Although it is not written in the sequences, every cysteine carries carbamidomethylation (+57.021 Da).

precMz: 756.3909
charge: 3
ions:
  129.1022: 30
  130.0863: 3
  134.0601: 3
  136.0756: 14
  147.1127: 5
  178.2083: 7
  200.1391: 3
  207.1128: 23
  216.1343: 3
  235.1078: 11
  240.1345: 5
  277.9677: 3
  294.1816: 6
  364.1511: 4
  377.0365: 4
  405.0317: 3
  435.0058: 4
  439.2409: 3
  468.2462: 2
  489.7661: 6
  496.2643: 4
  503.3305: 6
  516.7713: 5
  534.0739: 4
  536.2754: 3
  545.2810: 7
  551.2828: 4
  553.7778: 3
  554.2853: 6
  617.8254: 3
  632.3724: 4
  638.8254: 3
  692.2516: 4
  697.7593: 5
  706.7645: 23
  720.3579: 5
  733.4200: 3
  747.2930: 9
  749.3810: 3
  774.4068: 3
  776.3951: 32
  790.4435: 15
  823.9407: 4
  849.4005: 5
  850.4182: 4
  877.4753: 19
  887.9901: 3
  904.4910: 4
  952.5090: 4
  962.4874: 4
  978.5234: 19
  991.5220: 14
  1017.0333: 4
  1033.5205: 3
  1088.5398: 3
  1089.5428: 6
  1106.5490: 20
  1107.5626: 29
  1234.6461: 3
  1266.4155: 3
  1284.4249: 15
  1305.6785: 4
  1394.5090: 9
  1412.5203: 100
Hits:
1) AYEEKVEIAKN[+0.9840]SKPQEQFK (0.99)
Formula: C101H159N25O34; Calculated monoisotopic mass: 2266.1481 Da; Bond coverage: 15 of 18; Precursor neutral mass: 2266.151 Da; Order not shown by the fragments: A1-Y2, P14-Q15, E16-Q17
Peak identities: 147.11 is y1, 294.18 is y2, 551.28 is y4, 776.40 is y6, 904.49 is y7, 991.52 is y8, 496.26 is y8^2+, 1106.55 is y9, 553.78 is y9^2+, 1234.65 is y10, 617.83 is y10^2+, 1305.68 is y11, 774.41 is y13^2+, 823.94 is y14^2+, 887.99 is y15^2+, 952.51 is y16^2+, 1017.03 is y17^2+, 235.11 is b2, 364.15 is b3, 720.36 is b6, 849.40 is b7, 962.49 is b8, 1033.52 is b9, 638.83 is b11^2+, 129.10 is y1-H2O, 130.09 is y1-NH3, 1088.54 is y9-H2O, 207.11 is a2, 200.14 is internal AK, 216.13 is internal SK, 136.08 is imm(Y), 850.42 is b7 M+1

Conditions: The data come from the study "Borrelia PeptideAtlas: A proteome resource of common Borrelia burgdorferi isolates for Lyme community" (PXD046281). Origin (species): Borreliella burgdorferi. Conditions of this sample: run type: fraction series; strain: B31-5A4; extract: total proteome, high pH reversed-phase fractionation; fraction: fraction 10.